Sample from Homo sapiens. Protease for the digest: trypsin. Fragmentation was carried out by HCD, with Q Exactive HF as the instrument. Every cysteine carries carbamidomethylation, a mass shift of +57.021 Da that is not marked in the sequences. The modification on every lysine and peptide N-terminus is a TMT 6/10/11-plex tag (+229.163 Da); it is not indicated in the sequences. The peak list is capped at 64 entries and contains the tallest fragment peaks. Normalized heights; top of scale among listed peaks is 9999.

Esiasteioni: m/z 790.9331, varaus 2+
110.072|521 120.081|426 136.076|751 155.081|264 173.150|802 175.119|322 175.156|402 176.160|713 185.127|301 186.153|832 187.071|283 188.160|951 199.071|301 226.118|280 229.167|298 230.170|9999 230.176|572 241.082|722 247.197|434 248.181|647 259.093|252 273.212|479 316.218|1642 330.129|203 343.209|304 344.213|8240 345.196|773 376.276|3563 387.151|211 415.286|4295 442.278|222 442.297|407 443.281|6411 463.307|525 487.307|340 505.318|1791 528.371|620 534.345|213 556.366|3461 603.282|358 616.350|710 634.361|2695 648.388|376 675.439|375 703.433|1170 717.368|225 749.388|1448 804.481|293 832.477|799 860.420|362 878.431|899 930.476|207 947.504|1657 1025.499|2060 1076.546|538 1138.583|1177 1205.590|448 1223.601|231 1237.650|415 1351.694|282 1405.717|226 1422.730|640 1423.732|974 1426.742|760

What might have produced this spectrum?
NVIFEDEEK, 0.99

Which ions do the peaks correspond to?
[(376.276, "y1"), (505.318, "y2"), (634.361, "y3"), (749.388, "y4"), (878.431, "y5"), (1025.499, "y6"), (1138.583, "y7"), (1237.650, "y8"), (344.213, "b1"), (443.281, "b2"), (556.366, "b3"), (703.433, "b4"), (832.477, "b5"), (947.504, "b6"), (1076.546, "b7"), (1205.590, "b8"), (487.307, "y2-18"), (616.350, "y3-18"), (860.420, "y5-18"), (930.476, "b6-17"), (316.218, "a1"), (415.286, "a2"), (528.371, "a3"), (675.439, "a4"), (804.481, "a5"), (241.082, "internal EE-18"), (259.093, "internal EE"), (120.081, "immonium F"), (230.170, "tag ion")]

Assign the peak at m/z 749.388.
The ion observed at m/z 749.388 is y4. It represents the last 4 residues (DEEK), charge 1+.

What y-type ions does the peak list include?
y1, y2, y3, y4, y5, y6, y7 and y8.

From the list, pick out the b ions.
b1, b2, b3, b4, b5, b6, b7 and b8.

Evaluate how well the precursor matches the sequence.
+1.1 ppm, based on a calculated m/z of 790.9322.